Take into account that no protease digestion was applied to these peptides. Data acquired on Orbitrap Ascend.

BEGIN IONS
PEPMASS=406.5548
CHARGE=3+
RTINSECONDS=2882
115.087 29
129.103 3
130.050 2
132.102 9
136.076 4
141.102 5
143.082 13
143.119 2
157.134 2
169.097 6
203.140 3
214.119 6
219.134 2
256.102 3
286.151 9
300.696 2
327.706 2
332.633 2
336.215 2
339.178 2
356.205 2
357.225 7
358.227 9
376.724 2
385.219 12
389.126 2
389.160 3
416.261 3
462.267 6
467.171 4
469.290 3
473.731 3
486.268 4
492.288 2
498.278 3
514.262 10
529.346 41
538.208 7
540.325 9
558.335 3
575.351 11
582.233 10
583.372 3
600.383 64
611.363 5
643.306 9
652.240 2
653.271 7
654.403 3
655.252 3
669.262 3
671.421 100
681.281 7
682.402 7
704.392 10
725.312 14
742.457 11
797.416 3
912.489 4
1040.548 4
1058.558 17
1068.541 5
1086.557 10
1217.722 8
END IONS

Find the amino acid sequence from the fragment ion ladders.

The neutral mass of the precursor (m/z 406.5548, 3+) is 1216.643 Da.

y ions, from the C-terminus, starting at water plus a proton (19.018):
y1 132.102: +113.084 = L/I
y2 219.134: +87.032 = S
y4 462.267: +243.133 = a gap that could be D + K, or R + S
y5 575.351: +113.084 = L/I
y6 704.392: +129.041 = E
From the final y ion to the full peptide (MH+): 513.26 = an unresolved gap

b series, read from the N-terminus, starting from a proton (1.007):
b2 286.151: +285.144 = a gap that could be E + R, or V + W
b3 385.219: +99.068 = V
b4 514.262: +129.043 = E
b5 643.306: +129.044 = E
b7 912.489: +269.183 = a gap that could be L/I + R
b9 1086.557: +174.068 = possibly S + S
Spacing between the final b ion and MH+ minus water: 113.08 = L/I

Given the precursor mass, the b ion at 912.489 and the y ion at 462.267 break bonds that are 156.10 apart: R
Given the precursor mass, the b ion at 912.489 and the y ion at 219.134 break bonds that are 87.03 apart: S

So far the sequence reads [285.144 Da]VEELRSSL, with masses in place of the unread parts. L is written for L/I.

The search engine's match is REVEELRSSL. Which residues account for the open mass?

The gap of 285.144 is RE, calculated 285.144.
Calculated mass 1216.641 Da; observed 1216.643 Da.

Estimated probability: 99%
Annotated peaks: 132.102 [y1]; 219.134 [y2]; 286.151 [b2]; 357.225 [a3]; 385.219 [b3]; 462.267 [y4]; 486.268 [a4]; 514.262 [b4]; 575.351 [y5]; 643.306 [b5]; 704.392 [y6]; 912.489 [b7]; 1058.558 [a9]; 1068.541 [b9-18]; 1086.557 [b9]